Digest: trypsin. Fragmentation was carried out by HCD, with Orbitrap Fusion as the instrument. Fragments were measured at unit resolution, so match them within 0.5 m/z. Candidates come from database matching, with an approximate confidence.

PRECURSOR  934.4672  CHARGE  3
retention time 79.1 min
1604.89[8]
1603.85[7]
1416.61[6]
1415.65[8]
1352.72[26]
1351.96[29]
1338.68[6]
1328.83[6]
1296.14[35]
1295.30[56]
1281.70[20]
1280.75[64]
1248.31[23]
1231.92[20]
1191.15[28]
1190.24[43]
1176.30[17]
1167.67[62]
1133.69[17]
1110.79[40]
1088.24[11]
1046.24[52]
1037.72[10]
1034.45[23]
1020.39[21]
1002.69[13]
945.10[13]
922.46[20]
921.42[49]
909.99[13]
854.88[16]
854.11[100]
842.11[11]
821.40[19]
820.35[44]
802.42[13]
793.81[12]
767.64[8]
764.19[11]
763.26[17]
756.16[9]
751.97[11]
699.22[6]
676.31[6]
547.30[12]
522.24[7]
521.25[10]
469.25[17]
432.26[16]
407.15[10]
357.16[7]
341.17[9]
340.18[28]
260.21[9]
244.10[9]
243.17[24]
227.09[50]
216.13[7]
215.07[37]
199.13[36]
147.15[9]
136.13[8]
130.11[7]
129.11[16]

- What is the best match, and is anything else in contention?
  IEPELESDATITSHDGSTNGLINFIK
Estimated confidence: 0.99

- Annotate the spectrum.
  147.15 = y1, 260.21 = y2, 407.15 = y3, 521.25 = y4, 1415.65 = y13, 751.97 = y14++, 1603.85 = y15, 802.42 = y15++, 945.10 = y18++, 1002.69 = y19++, 1046.24 = y20++, 1110.79 = y21++, 1231.92 = y23++, 854.11 = y24+++, 243.17 = b2, 340.18 = b3, 469.25 = b4, 820.35 = b15++, 129.11 = y1-H2O, 699.22 = y13-H2O++, 215.07 = a2, 1416.61 = y13 isotope, 1604.89 = y15 isotope

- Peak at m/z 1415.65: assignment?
  The ion at m/z 1415.65 is y13, corresponding to the last 13 residues (HDGSTNGLINFIK), charge 1+.

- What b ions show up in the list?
  b2, b3, b4 and b15.

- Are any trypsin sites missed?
  No.

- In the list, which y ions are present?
  y1, y2, y3, y4, y13, y14, y15, y18, y19, y20, y21, y23 and y24.